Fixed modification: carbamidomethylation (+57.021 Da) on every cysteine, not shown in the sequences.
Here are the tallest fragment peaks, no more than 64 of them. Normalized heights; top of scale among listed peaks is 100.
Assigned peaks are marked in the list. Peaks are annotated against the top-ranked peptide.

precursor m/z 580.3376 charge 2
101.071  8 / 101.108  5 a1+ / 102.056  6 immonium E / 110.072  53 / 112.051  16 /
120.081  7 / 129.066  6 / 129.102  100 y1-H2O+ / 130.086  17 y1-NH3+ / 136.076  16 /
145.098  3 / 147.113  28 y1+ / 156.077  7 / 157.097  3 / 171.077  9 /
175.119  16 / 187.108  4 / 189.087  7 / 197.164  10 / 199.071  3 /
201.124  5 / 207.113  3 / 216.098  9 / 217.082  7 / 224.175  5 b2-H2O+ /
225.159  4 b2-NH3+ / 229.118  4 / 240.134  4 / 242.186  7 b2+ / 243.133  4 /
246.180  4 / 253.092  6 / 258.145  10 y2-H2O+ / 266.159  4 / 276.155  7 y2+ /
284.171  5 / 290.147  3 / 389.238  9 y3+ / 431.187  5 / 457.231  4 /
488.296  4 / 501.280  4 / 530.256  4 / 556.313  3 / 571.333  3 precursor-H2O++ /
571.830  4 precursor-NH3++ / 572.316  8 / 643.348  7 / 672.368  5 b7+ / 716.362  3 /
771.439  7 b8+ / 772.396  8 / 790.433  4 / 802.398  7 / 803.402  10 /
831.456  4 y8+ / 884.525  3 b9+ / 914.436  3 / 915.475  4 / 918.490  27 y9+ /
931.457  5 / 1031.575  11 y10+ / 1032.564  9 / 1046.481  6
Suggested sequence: KLSGTNAVLEK
Reliability: 99%
Close rivals: none close
Mods: none
Monoisotopic mass: 1158.6608 Da
Explained intensity: 45%
Backbone bonds with an ion: 7 of 10
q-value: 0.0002
From protein: RNA polymerase-associated protein RTF1 (RTF1, P53064)
Neutral mass: 1158.661 Da
Order not fixed by the main ion series: G4-A7

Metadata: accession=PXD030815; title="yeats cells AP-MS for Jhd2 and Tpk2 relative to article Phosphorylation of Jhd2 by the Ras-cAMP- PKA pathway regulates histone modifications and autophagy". The biological source of the sample is Saccharomyces cerevisiae. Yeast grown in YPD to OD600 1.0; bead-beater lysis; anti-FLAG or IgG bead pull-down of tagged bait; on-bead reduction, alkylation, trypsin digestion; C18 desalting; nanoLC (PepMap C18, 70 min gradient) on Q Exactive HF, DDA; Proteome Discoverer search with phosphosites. Sample conditions: material: affinity-purified protein complexes from cell lysate; medium: YPD rich medium; time: grown to OD600 1.0; extract: anti-FLAG or IgG bead affinity purification, on-bead trypsin digest. The protease used was trypsin. Instrument used: Q Exactive HF. Fragmentation used: HCD.